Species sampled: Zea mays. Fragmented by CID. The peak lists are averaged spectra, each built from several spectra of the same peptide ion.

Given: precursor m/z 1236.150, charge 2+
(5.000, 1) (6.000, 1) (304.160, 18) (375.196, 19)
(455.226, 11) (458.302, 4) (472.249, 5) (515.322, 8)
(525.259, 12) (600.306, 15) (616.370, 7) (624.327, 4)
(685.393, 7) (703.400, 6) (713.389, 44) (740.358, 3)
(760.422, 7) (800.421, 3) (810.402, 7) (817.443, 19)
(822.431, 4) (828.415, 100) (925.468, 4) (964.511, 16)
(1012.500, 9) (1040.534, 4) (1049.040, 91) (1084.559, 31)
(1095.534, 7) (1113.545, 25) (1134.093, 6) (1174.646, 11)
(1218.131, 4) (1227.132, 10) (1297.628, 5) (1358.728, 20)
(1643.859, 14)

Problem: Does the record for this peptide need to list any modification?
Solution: None to report.

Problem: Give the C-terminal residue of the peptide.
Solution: Arginine (R)

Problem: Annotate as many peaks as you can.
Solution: 458.302 [y4]; 515.322 [y5 +G]; 616.370 [y6 +T]; 703.400 [y7 +S]; 760.422 [y8 +G]; 817.443 [y9 +G]; 964.511 [y10 +F]; 1174.646 [y12 +PI]; 1358.728 [y14 +PS]; 1643.859 [y17 +PST]; 822.431 [y17++]; 1049.040 [y21++]; 1084.559 [y22++ +A]; 1134.093 [y23++ +V]; 304.160 [b3 +GFV]; 375.196 [b4 +A]; 472.249 [b5 +P]; 600.306 [b6 +Q]; 713.389 [b7 +L]; 828.415 [b8 +D]; 925.468 [b9 +P]; 1012.500 [b10 +S]; 1113.545 [b11 +T]; 1297.628 [b13 +PS]; 685.393 [y7-H2O]; 800.421 [y9-NH3]; 1040.534 [y21-NH3++]; 810.402 [b8-H2O]; 1095.534 [b11-H2O]; 1227.132 [precursor-H2O++]

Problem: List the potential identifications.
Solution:
  GFVAPQLDPSTPSPIFGGSTGGLLR (confidence 99%)

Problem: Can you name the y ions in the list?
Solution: y4, y5, y6, y7, y8, y9, y10, y12, y14, y17, y21, y22 and y23.